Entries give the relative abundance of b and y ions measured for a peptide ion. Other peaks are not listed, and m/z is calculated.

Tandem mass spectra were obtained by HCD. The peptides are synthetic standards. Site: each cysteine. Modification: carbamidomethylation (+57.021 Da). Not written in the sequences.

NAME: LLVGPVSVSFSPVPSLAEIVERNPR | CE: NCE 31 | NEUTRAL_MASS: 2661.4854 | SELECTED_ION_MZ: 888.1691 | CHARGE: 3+
m/e,relative abundance,assignment
949.510,100.0,y17^2+
1042.560,67.1,y19^2+
227.175,45.0,b2
999.044,35.3,y18^2+
1169.132,33.3,y22^2+
832.460,29.8,y15^2+
788.944,29.8,y14^2+
905.994,29.1,y16^2+
1140.621,20.9,y21^2+
1218.666,11.8,y23^2+
1092.095,9.2,y20^2+
175.119,5.5,y1
272.172,5.3,y2
542.299,5.1,y9^2+
542.316,5.1,y4
383.265,5.0,b4
326.244,4.4,b3
480.318,3.8,b5
271.662,3.5,y4^2+
579.386,3.2,b6
690.883,3.2,y12^2+

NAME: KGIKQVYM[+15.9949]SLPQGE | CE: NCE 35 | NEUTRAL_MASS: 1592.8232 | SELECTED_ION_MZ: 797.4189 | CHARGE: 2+
m/e,relative abundance,assignment
430.193,100.0,y4
1164.645,13.2,b10
333.140,12.5,y3
654.430,8.6,b6
427.303,8.0,b4
299.208,7.0,b3
817.493,5.1,b7
148.060,4.5,y1
1051.560,3.4,b9
543.277,3.2,y5
555.361,3.2,b5
964.528,2.5,b8
205.082,2.4,y2
526.284,2.2,b9^2+
582.826,2.0,b10^2+
186.124,1.4,b2
482.768,1.0,b8^2+
409.250,0.9,b7^2+
631.352,0.5,b11^2+

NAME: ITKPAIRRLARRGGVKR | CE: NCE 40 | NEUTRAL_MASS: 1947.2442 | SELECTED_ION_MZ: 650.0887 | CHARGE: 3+
m/e,relative abundance,assignment
175.119,100.0,y1
516.325,40.1,y5
230.156,36.8,y4^2+
773.992,23.6,b14^2+
887.574,23.4,b16^2+
624.408,21.6,b6
716.970,18.9,b12^2+
823.526,14.9,b15^2+
803.516,13.6,y14^2+
672.426,10.4,y6
867.564,9.2,y15^2+
336.717,7.0,y6^2+
215.139,6.9,b2
780.509,6.8,b7

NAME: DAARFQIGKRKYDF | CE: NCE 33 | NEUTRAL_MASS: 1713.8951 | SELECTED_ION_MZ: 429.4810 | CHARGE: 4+
m/e,relative abundance,assignment
510.284,100.0,y12^3+
166.086,31.7,y1
457.248,23.3,y7^2+
533.963,22.4,y13^3+
187.071,21.6,b2
513.790,16.5,y8^2+
486.605,13.3,y11^3+
478.937,11.1,b12^3+
281.113,8.7,y2
913.489,3.8,y7
651.354,2.8,y10^2+
414.210,2.5,b4
717.902,2.3,b12^2+
428.737,2.2,y6^2+
577.819,2.0,y9^2+
517.279,1.9,b13^3+
689.337,1.6,b6
728.373,1.3,y5
207.608,1.3,b4^2+
856.468,0.8,y6
572.271,0.7,y4
258.108,0.7,b3
342.863,0.6,y8^3+
345.172,0.5,b6^2+
401.714,0.4,b7^2+
364.690,0.4,y5^2+
636.370,0.3,b11^2+
444.177,0.3,y3
1026.573,0.3,y8
494.272,0.3,b9^2+
385.549,0.2,y9^3+

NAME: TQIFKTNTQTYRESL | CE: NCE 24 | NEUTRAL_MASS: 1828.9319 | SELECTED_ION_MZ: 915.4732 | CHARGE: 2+
m/e,relative abundance,assignment
1212.585,100.0,y10
800.920,87.8,y13^2+
230.114,84.7,b2
343.198,72.3,b3
744.378,70.8,y12^2+
1340.680,52.5,y11
1487.749,51.3,y12
1111.538,42.1,y9
849.926,38.5,b14^2+
806.410,32.0,b13^2+
490.266,24.6,b4
741.889,23.2,b12^2+
1600.833,22.3,y13
667.341,21.5,y5
670.844,20.8,y11^2+
768.389,19.5,y6
896.447,18.9,y7
997.495,18.7,y8
719.409,17.4,b6
504.278,13.6,y4
618.361,10.8,b5
1062.558,7.0,b9

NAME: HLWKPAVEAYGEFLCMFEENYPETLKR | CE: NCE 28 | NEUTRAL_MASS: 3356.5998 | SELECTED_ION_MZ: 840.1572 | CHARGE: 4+
m/e,relative abundance,assignment
516.785,100.0,b9^2+
743.441,91.2,y6
251.150,52.0,b2
1032.562,41.9,b9
764.883,38.1,b13^2+
481.266,33.5,b8^2+
416.745,32.6,b7^2+
1081.998,32.6,y17^2+
175.119,31.2,y1
598.317,29.4,b10^2+
1020.547,27.2,y8
901.440,26.8,b15^2+
691.349,26.6,b12^2+
966.960,24.9,b16^2+
821.425,24.4,b14^2+
372.224,21.9,y6^2+
915.432,19.6,y14^2+
1149.590,19.2,y9
858.890,18.9,y13^2+
988.966,16.4,y15^2+
1278.632,15.8,y10
906.504,15.3,y7
1199.048,14.7,y19^2+
437.230,14.6,b3
713.354,13.9,y11^2+
575.299,13.5,y9^2+
565.325,13.1,b4
961.525,10.0,b8
303.214,9.4,y2
639.820,6.9,y10^2+

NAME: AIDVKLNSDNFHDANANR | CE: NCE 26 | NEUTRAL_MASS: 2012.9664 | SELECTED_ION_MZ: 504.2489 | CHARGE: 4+
m/e,relative abundance,assignment
610.622,100.0,y16^3+
572.280,21.7,y15^3+
539.257,21.0,y14^3+
744.335,19.7,y13^2+
687.793,13.8,y12^2+
648.317,9.6,y17^3+
185.128,8.3,b2
808.382,7.8,y14^2+
660.306,6.7,y6
630.771,4.6,y11^2+
399.186,4.3,y7^2+
545.279,3.4,y5
797.365,2.9,y7
529.742,2.7,y9^2+
300.155,1.5,b3
474.242,1.3,y4
587.255,1.0,y10^2+
175.119,0.6,y1
472.720,0.4,y8^2+
613.959,0.3,b17^3+
360.199,0.3,y3